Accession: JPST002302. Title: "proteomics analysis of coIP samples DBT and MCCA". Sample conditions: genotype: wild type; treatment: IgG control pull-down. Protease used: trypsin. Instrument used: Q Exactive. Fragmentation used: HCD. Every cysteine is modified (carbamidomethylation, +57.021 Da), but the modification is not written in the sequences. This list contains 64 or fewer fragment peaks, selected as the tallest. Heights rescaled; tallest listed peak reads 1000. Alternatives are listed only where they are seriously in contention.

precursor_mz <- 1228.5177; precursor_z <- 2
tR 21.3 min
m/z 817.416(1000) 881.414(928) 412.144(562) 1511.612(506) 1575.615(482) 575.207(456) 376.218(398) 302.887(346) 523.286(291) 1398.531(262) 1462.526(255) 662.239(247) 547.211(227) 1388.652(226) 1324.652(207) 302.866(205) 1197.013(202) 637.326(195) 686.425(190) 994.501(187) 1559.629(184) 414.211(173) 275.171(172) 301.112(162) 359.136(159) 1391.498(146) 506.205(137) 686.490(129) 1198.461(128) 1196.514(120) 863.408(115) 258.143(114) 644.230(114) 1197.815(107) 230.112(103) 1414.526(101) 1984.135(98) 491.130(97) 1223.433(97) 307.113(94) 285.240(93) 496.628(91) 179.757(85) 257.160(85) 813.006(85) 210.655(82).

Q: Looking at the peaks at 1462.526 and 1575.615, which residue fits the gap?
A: A gap of 113.089 fits leucine or isoleucine (L/I), residue mass 113.084.

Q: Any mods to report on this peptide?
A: Yes. Modification list: cyclisation to pyroglutamate on the N-terminus, oxidation on M8 and oxidation on M16.

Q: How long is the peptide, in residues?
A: 21 residues in total.

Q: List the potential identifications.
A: [-17.0265]-QGDQYSCM[+15.9949]VGHEALPM[+15.9949]NFTQK - confident

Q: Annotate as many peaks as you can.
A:
- 275.171: y_2+
- 376.218: y_3+
- 523.286: y_4+
- 637.326: y_5+
- 881.414: y_7+
- 994.501: y_8+
- 1388.652: y_12+
- 412.144: b_4+
- 575.207: b_5+
- 662.239: b_6+
- 1391.498: b_12+
- 1462.526: b_13+
- 1575.615: b_14+
- 257.160: y_2-H2O+
- 258.143: y_2-NH3+
- 817.416: y_7-CH4SO+
- 863.408: y_7-H2O+
- 1324.652: y_12-CH4SO+
- 644.230: b_6-H2O+
- 1398.531: b_13-CH4SO+
- 1511.612: b_14-CH4SO+
- 547.211: a_5+
- 1196.514: precursor-CH4SO++
- 230.112: int. TQ
- 301.112: int. GDQ
- 359.136: int. PM[+15.9949]N
- 506.205: int. PM[+15.9949]NF
- 1197.013: precursor-CH4SO++ iso1